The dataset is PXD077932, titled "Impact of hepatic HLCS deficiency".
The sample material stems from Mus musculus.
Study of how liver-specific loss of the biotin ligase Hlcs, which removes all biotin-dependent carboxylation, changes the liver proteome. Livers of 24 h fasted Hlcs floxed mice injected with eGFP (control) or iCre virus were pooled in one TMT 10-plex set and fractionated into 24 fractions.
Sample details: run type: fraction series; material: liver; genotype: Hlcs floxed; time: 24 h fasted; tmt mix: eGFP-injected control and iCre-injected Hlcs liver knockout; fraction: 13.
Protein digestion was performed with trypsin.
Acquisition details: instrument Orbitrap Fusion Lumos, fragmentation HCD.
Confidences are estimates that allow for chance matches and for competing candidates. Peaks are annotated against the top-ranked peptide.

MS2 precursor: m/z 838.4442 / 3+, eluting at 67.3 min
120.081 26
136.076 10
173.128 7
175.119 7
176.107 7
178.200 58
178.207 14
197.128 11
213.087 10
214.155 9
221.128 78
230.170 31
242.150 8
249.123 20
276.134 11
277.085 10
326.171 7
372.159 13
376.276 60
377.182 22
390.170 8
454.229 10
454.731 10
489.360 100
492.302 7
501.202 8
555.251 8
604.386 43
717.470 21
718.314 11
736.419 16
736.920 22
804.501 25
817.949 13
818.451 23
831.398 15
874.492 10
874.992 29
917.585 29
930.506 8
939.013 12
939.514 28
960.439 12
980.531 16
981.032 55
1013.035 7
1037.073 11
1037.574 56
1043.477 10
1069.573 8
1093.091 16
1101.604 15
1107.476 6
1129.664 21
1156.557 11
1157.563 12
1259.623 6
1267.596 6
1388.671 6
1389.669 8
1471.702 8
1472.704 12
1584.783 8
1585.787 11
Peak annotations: 376.276 [y1 +K(+229.16)], 489.360 [y2 +I], 604.386 [y3 +D], 717.470 [y4 +L], 804.501 [y5 +S], 917.585 [y6 +L], 1129.664 [y8 +PD], 736.419 [y11(2+) +GRE], 817.949 [y12(2+) +Y], 874.492 [y13(2+) +L], 939.013 [y14(2+) +E], 249.123 [b2 +TF], 377.182 [b3 +Q], 930.506 [y14-17(2+)], 221.128 [a2], 213.087 [int(PD)], 214.155 [int(QL-28)], 242.150 [int(QL)], 276.134 [int(FQ)], 277.085 [int(M(+15.99)E)], 326.171 [int(PDL)], 372.159 [int(LM(+15.99)E-18)], 390.170 [int(LM(+15.99)E)], 120.081 [imm(F)], 136.076 [imm(Y)], 230.170 [intact tag], 736.920 [y11(2+) 13C], 818.451 [y12(2+) 13C], 939.514 [y14(2+) 13C]
Matches: {"TFQLM(+15.99)ELYGREPDLSLDIK(+229.16)": "very strong"}
Modified residues: oxidation on M5 and a TMT 6/10/11-plex tag on K19; Elemental formula: C110[13C]4H182N25[15N]O35S; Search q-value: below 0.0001; Organism: Mus musculus; Observed mass: 2512.311 Da; Order not fixed by the main ion series: T1-F2, L4-M5, G9-E11, P12-D13